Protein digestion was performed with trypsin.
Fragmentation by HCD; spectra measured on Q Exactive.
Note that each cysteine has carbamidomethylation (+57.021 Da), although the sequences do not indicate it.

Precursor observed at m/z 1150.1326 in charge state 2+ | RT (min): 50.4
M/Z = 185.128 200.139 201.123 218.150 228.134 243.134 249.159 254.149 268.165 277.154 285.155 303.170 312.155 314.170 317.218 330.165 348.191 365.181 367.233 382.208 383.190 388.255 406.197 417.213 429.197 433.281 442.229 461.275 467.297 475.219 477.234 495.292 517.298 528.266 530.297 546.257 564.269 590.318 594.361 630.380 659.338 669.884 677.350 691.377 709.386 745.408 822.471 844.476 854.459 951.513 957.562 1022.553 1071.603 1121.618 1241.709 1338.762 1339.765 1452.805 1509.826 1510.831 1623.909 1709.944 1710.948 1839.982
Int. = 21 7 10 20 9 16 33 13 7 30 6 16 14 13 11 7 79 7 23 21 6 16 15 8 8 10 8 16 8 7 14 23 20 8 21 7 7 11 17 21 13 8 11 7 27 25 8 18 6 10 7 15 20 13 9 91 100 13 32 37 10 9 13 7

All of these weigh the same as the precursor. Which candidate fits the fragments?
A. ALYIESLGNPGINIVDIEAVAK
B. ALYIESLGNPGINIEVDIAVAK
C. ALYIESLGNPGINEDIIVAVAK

Choose A, ALYIESLGNPGINIVDIEAVAK. The number of matched b and y ions is 20 for A, 17 for B and 16 for C.

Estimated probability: 99%
Marked peaks:
1339.77 y13 isotope
1338.76 y13
348.19 b3
1510.83 y15 isotope
249.16 internal-LY-CO
1509.83 y15
277.15 internal-LY
745.41 y7
495.29 internal-PGINI
630.38 y6
185.13 b2
382.21 internal-LGNP
517.30 y5
1071.60 y10
218.15 y2
844.48 y8
594.36 internal-PGINIV
388.26 y4
461.28 b4
243.13 internal-IE
406.20 internal-YIE
312.16 internal-IES-H2O
659.34 b6-H2O
314.17 internal-IEA
1452.81 y14
1710.95 y17 isotope
677.35 b6
317.22 y3
590.32 b5
433.28 a4
201.12 y2-NH3
1241.71 y12
1709.94 y17
228.13 internal-IN
429.20 internal-DIEA
669.88 y13²⁺
442.23 internal-NIVD
200.14 y2-H2O
330.17 internal-IES
268.17 internal-PGI
957.56 y9
285.16 internal-LGN